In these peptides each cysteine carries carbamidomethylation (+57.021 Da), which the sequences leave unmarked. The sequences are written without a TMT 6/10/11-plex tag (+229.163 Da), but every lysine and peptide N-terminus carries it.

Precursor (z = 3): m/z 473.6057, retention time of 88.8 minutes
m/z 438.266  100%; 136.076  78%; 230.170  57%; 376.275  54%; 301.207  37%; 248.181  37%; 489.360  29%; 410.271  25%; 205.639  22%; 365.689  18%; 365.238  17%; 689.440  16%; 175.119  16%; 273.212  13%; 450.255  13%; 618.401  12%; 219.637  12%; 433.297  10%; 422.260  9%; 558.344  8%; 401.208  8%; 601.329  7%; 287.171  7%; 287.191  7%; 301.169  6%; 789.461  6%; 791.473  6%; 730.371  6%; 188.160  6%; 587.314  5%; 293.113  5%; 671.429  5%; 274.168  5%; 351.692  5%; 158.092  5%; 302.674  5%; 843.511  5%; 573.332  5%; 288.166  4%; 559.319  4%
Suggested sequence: AHYEAEIK - very high
Modified residues: only the fixed ones
Precursor mass error: -1.3 ppm
Matched intensity: 71%
Cleavages seen: 7 of 7
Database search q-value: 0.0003
Protein match: Glomulin (GLMN, Q92990)
Position in protein: 518-525
Protein's organism: Homo sapiens
Precursor neutral mass: 1417.795 Da
Order taken from the database: none
Matched peaks: b2 = 438.266 | immonium Y = 136.076 | tag ion = 230.170 | y1 = 376.275 | b1 = 301.207 | y2 = 489.360 | a2 = 410.271 | b4++ = 365.689 | y4 = 689.440 | a1 = 273.212 | y3 = 618.401 | b2++ = 219.637 | b5++ = 401.208 | b3 = 601.329 | b3++ = 301.169 | b4 = 730.371 | internal YE = 293.113 | y4-H2O = 671.429 | a3 = 573.332

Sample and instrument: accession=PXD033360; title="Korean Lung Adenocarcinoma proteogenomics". Organism: Homo sapiens. Recorded for this sample: material: lung tissue; clinical group: never-smoker lung adenocarcinoma without EGFR or ALK alteration; extract: tryptic peptides, high-pH reversed-phase fraction, global proteome; fraction: 5. The peptides come from proteins digested with trypsin. The spectra come from Q Exactive, and fragmentation was by HCD.